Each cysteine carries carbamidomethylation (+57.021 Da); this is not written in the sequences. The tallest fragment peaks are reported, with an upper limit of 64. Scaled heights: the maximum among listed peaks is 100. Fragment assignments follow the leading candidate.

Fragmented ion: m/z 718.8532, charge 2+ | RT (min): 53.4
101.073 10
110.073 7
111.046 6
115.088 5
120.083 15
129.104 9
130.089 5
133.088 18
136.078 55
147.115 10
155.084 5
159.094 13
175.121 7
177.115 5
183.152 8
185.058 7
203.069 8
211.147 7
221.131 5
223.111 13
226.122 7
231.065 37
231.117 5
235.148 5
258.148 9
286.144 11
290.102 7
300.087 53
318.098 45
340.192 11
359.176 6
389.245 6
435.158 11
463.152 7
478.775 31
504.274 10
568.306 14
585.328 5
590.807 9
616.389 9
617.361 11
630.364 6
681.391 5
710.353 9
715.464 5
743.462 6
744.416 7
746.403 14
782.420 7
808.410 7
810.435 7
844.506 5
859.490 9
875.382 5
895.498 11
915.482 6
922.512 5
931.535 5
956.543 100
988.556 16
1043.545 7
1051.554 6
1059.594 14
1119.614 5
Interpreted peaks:
y1 +K	147.115
y3 +LE	389.245
y4 +D	504.274
y5 +I	617.361
y6 +E	746.403
y7 +L	859.490
y8 +P	956.543
y8^2	478.775
y9 +Y	1119.614
b2 +DD	231.065
b3 +S	318.098
y1-18	129.104
y1-17	130.089
y2-18	258.148
b3-18	300.087
b4-18	463.152
a2	203.069
a3	290.102
internal PL-28	183.152
internal PL	211.147
internal PLE	340.192
internal PLEID	568.306
internal PLEIDL	681.391
immonium Y	136.078
Match: DDSYPLEIDLEK
Certainty: almost certain, 99%
Modified residues: none
Molecular formula: C63H97N13O25
Monoisotopic mass: 1435.6719 Da
Intensity explained: 60%
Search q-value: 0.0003
Source protein: Glycoside hydrolase family 1 protein (CNY62_04770, A0A291C192)
Residues: 49-60

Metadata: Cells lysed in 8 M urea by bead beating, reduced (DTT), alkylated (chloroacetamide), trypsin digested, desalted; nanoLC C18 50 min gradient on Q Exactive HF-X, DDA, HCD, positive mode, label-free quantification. The sample: material: bacterial cells; medium: meat simulation medium; time: exponential growth phase. Enzyme used for proteolysis: trypsin. Fragment spectra were generated by HCD and measured on Q Exactive HF-X.